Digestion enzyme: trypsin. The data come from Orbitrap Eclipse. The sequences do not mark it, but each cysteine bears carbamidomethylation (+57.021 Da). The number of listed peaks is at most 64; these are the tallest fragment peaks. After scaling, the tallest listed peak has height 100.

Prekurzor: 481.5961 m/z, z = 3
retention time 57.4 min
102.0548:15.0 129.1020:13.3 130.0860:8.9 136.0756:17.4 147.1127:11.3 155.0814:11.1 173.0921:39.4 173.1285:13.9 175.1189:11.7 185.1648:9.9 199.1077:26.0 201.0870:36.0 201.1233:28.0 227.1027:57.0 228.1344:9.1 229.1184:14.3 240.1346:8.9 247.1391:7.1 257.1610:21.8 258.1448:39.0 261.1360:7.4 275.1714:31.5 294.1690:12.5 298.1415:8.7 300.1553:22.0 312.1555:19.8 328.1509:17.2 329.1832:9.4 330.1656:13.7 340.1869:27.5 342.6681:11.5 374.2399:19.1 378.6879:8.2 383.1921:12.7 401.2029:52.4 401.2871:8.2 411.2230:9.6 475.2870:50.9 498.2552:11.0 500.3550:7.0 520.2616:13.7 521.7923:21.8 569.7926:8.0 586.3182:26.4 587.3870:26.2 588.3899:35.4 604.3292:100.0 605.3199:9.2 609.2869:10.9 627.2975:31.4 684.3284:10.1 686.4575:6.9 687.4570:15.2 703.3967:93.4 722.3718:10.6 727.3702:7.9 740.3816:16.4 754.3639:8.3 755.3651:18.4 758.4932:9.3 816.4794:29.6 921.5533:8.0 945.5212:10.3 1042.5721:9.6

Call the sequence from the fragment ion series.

The precursor sits at m/z 481.5961 with charge 3+, so the neutral mass is 1441.766 Da.

Take water plus a proton (19.018) as the start and read the y series from the C-terminus:
y1 147.1127: +128.0949 = K
y2 275.1714: +128.0587 = Q
y3 374.2399: +99.0685 = V
y4 475.2870: +101.0471 = T
y5 604.3292: +129.0422 = E
y6 703.3967: +99.0675 = V
y7 816.4794: +113.0827 = L/I
y8 945.5212: +129.0418 = E
y9 1042.5721: +97.0509 = P
From the end of the y ladder to the whole peptide (MH+): 400.20 = an unread stretch

Start at 1.007 (a proton) and follow the b series from the N-terminus:
b2 201.0870: +200.0797 = a gap that could be A + E
b3 300.1553: +99.0683 = V
b4 401.2029: +101.0476 = T
b5 498.2552: +97.0523 = P
b6 627.2975: +129.0423 = E
b7 740.3816: +113.0841 = L/I

What the steps support is [200.0797 Da]VTPELVETVQK; they leave the rest open. L = Leu or Ile.

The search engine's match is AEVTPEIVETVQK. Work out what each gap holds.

200.0797: AE, 200.080 by calculation
The whole peptide comes to 1441.766 Da, against 1441.766 measured.

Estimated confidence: almost certain, 99%
Peak labels: 102.0548 imm E, 129.1020 y1-H2O, 130.0860 y1-NH3, 147.1127 y1, 173.0921 a2, 173.1285 internal VT-CO, 199.1077 internal TP, 201.0870 b2, 201.1233 internal VT, 227.1027 internal PE, 228.1344 internal VQ, 229.1184 internal EV, 257.1610 y2-H2O, 258.1448 y2-NH3, 275.1714 y2, 300.1553 b3, 312.1555 internal EVT-H2O, 328.1509 internal TPE, 329.1832 internal TVQ, 330.1656 internal EVT, 340.1869 internal PEI, 374.2399 y3, 383.1921 b4-H2O, 401.2029 b4, 475.2870 y4, 498.2552 b5, 521.7923 y9^2, 586.3182 y5-H2O, 604.3292 y5, 609.2869 b6-H2O, 627.2975 b6, 703.3967 y6, 722.3718 b7-H2O, 740.3816 b7, 816.4794 y7, 945.5212 y8, 1042.5721 y9
Further peaks fit a co-eluting peptide: RHPEYAVSVLLR (3+), giving 175.1189 y1, 294.1690 b2, 401.2871 y3, 500.3550 y4, 520.2616 b4, 587.3870 y5, 686.4575 y6, 754.3639 b6